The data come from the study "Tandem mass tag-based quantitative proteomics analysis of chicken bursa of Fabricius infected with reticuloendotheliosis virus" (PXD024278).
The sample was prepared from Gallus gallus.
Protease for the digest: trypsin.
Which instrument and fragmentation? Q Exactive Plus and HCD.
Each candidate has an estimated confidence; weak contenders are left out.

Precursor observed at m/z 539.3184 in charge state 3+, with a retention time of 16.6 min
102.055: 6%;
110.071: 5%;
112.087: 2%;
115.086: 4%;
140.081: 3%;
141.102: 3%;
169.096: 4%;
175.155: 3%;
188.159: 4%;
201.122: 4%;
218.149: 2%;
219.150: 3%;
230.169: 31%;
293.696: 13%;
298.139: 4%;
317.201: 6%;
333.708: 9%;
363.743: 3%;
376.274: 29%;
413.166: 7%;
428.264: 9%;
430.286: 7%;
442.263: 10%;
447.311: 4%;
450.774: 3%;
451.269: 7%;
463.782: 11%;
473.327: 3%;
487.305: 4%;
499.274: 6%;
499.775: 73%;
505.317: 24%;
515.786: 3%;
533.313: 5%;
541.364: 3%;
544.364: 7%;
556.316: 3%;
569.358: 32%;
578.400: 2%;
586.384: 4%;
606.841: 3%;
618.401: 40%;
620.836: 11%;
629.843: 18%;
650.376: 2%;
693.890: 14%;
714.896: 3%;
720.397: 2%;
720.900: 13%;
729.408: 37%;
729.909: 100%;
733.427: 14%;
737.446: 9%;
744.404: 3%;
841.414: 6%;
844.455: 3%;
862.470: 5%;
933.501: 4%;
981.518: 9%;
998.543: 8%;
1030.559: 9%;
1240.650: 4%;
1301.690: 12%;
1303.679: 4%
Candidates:
  [+229.1629]-SLRPAEDLEK[+229.1629]: confident, 99%
Formula: C65[13C]8H124N16[15N]2O22
Calculated monoisotopic mass: 1614.9347 Da
Precursor error: -0.8 ppm
Explained intensity: 56%
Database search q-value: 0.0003
Precursor neutral mass: 1614.933 Da
Residues whose order the peaks leave open: none
Assignments: 102.055 is immonium E, 112.087 is immonium R-17, 141.102 is internal PA-28, 169.096 is internal PA, 230.169 is intact tag, 293.696 is b3^2+, 298.139 is internal PAE, 317.201 is b1, 333.708 is b4-17^2+, 376.274 is y1, 413.166 is internal PAED, 430.286 is b2, 442.263 is b6^2+, 487.305 is y2-18, 499.775 is b7^2+, 505.317 is y2, 515.786 is y7^2+, 533.313 is precursor-18^3+, 556.316 is b8^2+, 569.358 is b3-17, 586.384 is b3, 618.401 is y3, 620.836 is b9^2+, 650.376 is y9^2+, 733.427 is y4, 737.446 is b5-17, 844.455 is y5-18, 862.470 is y5, 933.501 is y6, 981.518 is b7-17, 998.543 is b7, 1030.559 is y7